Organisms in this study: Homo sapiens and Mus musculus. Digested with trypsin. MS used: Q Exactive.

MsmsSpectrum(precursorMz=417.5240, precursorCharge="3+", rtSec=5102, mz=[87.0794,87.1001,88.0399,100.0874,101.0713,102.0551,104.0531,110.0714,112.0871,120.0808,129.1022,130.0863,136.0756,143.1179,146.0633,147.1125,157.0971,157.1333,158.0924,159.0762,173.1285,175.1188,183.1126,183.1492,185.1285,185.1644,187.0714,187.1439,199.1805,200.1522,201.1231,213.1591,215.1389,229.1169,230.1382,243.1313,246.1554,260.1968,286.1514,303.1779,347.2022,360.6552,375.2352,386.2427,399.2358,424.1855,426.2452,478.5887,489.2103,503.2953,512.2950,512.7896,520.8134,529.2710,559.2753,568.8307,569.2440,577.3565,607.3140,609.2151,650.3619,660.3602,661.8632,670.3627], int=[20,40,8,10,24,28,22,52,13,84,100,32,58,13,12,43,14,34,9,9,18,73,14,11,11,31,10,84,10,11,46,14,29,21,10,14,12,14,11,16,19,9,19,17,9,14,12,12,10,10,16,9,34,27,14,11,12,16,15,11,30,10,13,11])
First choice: LDIDSPPITAR plus an iron(III) ion in place of three protons (+52.911 Da), site not determined
ID confidence: 0.40
Runners-up: none of these - 0.60
Ion assignments:
m/z 175.1188: y1
m/z 201.1231: a2
m/z 229.1169: b2
m/z 347.2022: y3
m/z 112.0871: immonium R-NH3
m/z 246.1554: y2
m/z 569.2440: y10²⁺
m/z 158.0924: y1-NH3
m/z 88.0399: immonium D